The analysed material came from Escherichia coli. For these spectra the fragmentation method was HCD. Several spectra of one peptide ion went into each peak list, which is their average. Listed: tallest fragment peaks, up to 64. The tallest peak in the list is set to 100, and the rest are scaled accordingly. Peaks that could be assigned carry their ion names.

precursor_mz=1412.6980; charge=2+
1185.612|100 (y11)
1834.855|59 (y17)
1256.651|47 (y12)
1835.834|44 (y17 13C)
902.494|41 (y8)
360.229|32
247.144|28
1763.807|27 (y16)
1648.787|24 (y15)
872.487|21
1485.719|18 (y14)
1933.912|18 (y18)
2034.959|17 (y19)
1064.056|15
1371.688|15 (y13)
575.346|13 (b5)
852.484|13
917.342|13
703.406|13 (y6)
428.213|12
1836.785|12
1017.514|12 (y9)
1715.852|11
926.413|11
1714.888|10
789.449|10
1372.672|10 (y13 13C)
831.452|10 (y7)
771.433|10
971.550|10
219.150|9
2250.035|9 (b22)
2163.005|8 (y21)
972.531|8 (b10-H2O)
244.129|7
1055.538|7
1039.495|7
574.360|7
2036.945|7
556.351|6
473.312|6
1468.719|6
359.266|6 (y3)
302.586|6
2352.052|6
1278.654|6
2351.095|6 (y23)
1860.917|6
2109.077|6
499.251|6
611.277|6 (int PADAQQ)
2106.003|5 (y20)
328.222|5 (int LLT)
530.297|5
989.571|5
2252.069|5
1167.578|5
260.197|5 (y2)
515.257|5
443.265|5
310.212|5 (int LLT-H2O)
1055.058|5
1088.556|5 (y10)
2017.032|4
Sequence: F[+0.9840]VLLTSGATVADYNDAPADAQQSEVLK
Probability: 99%
Mods: deamidation on F1
Formula: C124H194N30O45
Backbone bonds with an ion: 21 of 26
Protein's organism: Escherichia coli